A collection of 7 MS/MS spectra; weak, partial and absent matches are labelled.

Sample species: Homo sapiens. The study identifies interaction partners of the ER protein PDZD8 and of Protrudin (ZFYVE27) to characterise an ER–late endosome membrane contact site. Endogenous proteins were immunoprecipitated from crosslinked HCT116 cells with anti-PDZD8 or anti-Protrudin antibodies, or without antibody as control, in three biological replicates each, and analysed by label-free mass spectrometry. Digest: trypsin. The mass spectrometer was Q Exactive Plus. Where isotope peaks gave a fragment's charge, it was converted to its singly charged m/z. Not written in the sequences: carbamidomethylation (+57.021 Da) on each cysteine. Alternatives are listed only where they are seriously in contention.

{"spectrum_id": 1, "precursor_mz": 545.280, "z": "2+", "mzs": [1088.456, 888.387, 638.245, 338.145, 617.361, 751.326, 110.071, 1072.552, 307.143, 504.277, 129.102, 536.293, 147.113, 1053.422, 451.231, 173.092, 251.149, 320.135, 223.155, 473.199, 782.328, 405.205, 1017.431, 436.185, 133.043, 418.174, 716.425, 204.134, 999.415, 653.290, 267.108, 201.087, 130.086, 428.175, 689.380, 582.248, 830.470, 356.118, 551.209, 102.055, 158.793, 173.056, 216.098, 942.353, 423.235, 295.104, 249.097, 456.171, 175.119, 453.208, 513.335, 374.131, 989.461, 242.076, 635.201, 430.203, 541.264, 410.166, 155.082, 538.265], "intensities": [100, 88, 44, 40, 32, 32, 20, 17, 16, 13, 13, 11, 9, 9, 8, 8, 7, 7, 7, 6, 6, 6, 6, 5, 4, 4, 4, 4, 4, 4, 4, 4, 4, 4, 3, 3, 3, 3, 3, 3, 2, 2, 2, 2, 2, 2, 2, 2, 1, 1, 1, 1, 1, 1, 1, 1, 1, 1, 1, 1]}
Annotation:
175.12,y1+ +R
405.21,y3+ +TE
504.28,y4+ +V
617.36,y5+ +I
716.43,y6+ +V
830.47,y7+ +N
173.06,b2+ +DG
374.13,b4+ +SN
473.20,b5+ +V
242.08,b3-H2O+
356.12,b4-H2O+
456.17,b5-NH3+
102.06,E immonium
Possible peptides:
#1 DGSNVIVTER (0.90)
PTMs: none; Intensity explained: 13%; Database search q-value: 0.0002

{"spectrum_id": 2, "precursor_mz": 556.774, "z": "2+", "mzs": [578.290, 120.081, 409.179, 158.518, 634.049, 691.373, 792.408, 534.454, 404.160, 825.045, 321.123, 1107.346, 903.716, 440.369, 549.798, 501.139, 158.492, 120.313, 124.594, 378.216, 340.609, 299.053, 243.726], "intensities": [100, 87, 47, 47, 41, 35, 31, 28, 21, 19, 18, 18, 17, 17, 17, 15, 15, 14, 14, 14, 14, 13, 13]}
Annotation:
578.29,y5+
691.37,y6+ +L
792.41,y7+ +T
321.12,b2+ +(ac)-MF
404.16,b3-H2O+
120.08,F immonium
Possible peptides:
#1 (ac)-MFTLSQTSR (0.90)
PTMs: acetylation on the N-terminus; Intensity explained: 44%; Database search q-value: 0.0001

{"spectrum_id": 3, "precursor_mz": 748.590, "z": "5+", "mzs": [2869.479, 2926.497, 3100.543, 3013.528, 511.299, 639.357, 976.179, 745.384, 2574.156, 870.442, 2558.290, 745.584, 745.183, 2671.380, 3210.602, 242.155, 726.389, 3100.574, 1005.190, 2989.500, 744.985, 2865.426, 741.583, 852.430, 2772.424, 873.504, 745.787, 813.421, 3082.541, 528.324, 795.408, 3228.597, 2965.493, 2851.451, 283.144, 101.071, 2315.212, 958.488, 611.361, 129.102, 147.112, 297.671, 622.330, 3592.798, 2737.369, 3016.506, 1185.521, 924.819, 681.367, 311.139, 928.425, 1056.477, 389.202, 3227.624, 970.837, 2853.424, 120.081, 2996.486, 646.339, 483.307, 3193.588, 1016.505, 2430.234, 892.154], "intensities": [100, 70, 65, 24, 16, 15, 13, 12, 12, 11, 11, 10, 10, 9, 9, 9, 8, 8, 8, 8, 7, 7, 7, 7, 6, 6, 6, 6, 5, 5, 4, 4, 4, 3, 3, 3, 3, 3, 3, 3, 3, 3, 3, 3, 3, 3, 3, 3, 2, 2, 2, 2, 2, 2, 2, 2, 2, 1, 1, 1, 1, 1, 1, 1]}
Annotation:
147.11,y1+ +K
646.34,y5+
873.50,y7+ +VK
2315.21,y18+
2430.23,y19+ +D
2558.29,y20+ +Q
2671.38,y21+ +I
2772.42,y22+ +T
924.82,y22+++
2869.48,y23+ +P
2926.50,y24+ +G
976.18,y24+++
3013.53,y25+ +S
1005.19,y25+++
3100.57,y26+ +S
3228.60,y27+ +Q
511.30,b5+
639.36,b6+ +Q
726.39,b7+ +S
813.42,b8+ +S
870.44,b9+ +G
2737.37,b24+
2965.49,b26+ +EV
3592.80,b31+
129.10,y1-H2O+
2851.45,y23-H2O+
2996.49,y25-NH3+
3082.54,y26-H2O+
3210.60,y27-H2O+
622.33,b6-NH3+
795.41,b8-H2O+
852.43,b9-H2O+
483.31,a5+
611.36,a6+
744.99,p-H2O^5
745.18,p-NH3^5
101.07,Q immonium
745.38,p-NH3^5 M+1
745.58,p-NH3^5 M+2
745.79,p-NH3^5 M+3
Possible peptides:
#1 SRGPIQSSGPTIQDYLNRPRPTWEEVKEQLEK (0.90)
PTMs: none; Intensity explained: 74%; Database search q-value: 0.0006

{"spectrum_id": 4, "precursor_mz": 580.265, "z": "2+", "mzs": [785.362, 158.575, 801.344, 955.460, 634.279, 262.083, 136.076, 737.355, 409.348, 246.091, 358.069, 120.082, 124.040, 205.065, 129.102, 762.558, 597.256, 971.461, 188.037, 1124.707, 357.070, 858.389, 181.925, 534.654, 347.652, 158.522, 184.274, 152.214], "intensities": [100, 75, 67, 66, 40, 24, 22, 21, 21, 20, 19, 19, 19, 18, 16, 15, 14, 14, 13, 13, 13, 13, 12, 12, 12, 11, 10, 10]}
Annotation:
785.36,y7+
955.46,y9+ +GL
205.07,b2+ +GM(ox)
262.08,b3+ +G
120.08,F immonium
Possible peptides:
#1 GM(ox)GLGFTSSMR (0.85)
#2 something unlisted (0.15)
PTMs: oxidation on M2; Intensity explained: 32%; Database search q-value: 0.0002

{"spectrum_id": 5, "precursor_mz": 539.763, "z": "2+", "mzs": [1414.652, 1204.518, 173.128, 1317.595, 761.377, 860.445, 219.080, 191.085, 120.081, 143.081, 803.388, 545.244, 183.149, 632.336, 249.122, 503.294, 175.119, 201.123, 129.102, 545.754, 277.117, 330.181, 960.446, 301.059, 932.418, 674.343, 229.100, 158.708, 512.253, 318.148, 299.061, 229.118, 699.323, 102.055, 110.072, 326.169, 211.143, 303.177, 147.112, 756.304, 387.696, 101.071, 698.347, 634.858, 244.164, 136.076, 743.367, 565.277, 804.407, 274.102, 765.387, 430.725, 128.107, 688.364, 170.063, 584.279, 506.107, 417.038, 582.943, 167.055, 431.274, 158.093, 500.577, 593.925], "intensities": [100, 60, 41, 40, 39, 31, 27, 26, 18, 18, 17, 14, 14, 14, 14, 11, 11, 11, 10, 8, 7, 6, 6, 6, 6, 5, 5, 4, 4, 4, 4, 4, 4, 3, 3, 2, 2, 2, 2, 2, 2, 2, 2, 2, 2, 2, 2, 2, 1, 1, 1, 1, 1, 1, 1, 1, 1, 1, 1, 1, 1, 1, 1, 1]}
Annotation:
175.12,y1+ +R
503.29,y5+
632.34,y6+ +E
761.38,y7+ +E
860.45,y8+ +V
430.73,y8++
219.08,b2+ +SM
318.15,b3+ +V
158.09,y1-NH3+
743.37,y7-H2O+
191.09,a2+
102.06,E immonium
Possible peptides:
#1 SMVEEGTGLR (0.99)
PTMs: none; Intensity explained: 27%; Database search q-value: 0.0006

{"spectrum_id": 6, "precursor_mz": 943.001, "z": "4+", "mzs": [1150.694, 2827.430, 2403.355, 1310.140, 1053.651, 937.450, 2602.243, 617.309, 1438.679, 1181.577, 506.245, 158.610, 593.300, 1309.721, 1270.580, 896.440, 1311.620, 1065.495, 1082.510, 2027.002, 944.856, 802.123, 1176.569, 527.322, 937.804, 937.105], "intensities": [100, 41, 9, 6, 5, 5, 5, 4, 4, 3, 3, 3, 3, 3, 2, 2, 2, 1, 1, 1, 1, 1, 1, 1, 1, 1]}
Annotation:
1053.65,y10+
527.32,y10++
1150.69,y11+ +P
1082.51,b11+
1181.58,b12+ +V
2027.00,b20+
1310.14,b26++
1065.50,b11-NH3+
2602.24,b26-NH3+
593.30,int. PPVNGQ
Possible peptides:
#1 QGTPNTGQQVAVPDLAHQPSPPVNGQPPLGSLQALVR (0.60)
#2 something unlisted (0.40)

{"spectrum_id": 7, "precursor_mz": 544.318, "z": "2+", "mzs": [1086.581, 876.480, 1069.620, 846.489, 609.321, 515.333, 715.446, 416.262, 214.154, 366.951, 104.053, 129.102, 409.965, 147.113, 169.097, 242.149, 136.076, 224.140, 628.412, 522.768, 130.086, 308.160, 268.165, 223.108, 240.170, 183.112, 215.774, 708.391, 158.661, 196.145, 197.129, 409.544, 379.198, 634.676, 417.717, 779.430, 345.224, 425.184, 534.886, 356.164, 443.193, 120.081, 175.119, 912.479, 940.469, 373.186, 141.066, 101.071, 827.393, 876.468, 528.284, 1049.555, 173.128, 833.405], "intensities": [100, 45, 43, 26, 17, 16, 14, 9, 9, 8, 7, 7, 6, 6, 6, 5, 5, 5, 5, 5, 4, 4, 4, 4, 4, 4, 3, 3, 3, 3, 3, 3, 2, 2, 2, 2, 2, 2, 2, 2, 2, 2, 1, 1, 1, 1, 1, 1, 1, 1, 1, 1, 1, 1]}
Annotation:
175.12,y1+ +R
345.22,y3+ +GL
416.26,y4+ +A
515.33,y5+ +V
628.41,y6+ +L
715.45,y7+ +S
846.49,y8+ +M
242.15,b2+ +QL
373.19,b3+ +M
224.14,b2-H2O+
356.16,b3-NH3+
443.19,b4-NH3+
101.07,a1+
214.15,a2+
104.05,M immonium
Possible peptides:
#1 QLMSLVAGLR (0.99)
PTMs: none; Intensity explained: 25%; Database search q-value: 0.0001